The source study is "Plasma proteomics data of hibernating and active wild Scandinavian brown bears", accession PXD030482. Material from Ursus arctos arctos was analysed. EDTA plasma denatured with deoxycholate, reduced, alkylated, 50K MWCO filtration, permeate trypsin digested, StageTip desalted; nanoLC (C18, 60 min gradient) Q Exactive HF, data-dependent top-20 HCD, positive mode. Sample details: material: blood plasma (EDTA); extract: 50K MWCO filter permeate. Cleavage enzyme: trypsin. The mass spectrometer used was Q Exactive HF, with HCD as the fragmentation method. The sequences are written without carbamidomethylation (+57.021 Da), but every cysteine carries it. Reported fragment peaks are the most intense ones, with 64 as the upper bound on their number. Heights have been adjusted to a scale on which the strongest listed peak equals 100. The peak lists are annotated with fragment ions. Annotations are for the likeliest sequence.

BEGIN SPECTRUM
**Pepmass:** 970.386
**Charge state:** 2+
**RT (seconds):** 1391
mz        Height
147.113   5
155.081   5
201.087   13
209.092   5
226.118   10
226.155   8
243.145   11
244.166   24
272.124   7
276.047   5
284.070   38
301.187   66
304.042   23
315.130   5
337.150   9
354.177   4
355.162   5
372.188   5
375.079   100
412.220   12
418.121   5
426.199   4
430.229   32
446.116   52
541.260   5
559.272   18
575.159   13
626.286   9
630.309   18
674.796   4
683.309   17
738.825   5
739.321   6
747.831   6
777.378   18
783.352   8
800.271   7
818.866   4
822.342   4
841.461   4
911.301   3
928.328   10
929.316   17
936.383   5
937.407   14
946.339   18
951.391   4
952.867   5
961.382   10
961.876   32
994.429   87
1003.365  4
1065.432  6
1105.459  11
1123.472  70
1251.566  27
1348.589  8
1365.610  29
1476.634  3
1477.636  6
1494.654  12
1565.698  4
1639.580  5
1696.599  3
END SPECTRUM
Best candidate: no confident match
Observed mass: 1938.757 Da